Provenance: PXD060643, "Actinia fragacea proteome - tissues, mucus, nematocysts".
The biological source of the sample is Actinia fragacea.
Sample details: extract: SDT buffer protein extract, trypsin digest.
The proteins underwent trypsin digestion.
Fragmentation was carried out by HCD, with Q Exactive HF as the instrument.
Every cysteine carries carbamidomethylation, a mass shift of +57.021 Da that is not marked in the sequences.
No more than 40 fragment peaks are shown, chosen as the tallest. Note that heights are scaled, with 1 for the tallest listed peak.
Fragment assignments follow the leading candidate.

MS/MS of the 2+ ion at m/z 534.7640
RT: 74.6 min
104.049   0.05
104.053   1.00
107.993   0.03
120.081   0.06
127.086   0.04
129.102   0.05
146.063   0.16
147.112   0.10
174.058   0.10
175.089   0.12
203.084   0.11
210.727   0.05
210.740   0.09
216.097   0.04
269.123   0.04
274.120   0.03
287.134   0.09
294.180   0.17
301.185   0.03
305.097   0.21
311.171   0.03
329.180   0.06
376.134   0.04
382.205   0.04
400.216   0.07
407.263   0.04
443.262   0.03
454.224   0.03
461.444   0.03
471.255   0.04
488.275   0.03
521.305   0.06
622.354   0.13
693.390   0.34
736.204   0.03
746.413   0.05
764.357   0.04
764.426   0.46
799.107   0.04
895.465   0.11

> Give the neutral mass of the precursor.
That works out to 1067.513 Da: (m/z − 1.00728) × 2.

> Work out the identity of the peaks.
- y1+ +K, 147.112
- y2+ +F, 294.180
- y3+ +L, 407.263
- y4+ +N, 521.305
- y5+ +T, 622.354
- y6+ +A, 693.390
- y7+ +A, 764.426
- y8+ +M, 895.465
- b1+ +[+42.0106]-M, 174.058
- b2+ +M, 305.097
- b3+ +A, 376.134
- y1-H2O+, 129.102
- y7-H2O+, 746.413
- a1+, 146.063
- MA-CO internal, 175.089
- MA internal, 203.084
- TN internal, 216.097
- ATN-H2O internal, 269.123
- MAA internal, 274.120
- ATN internal, 287.134
- TNL-H2O internal, 311.171
- TNL internal, 329.180
- ATNL internal, 400.216
- imm(M), 104.053
- imm(F), 120.081

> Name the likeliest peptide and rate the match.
{"[+42.0106]-MMAATNLFK": "very high"}

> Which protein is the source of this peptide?
Aspartate aminotransferase (LOC116291719, A0A6P8HQA5, Actinia tenebrosa), residues 1 to 9.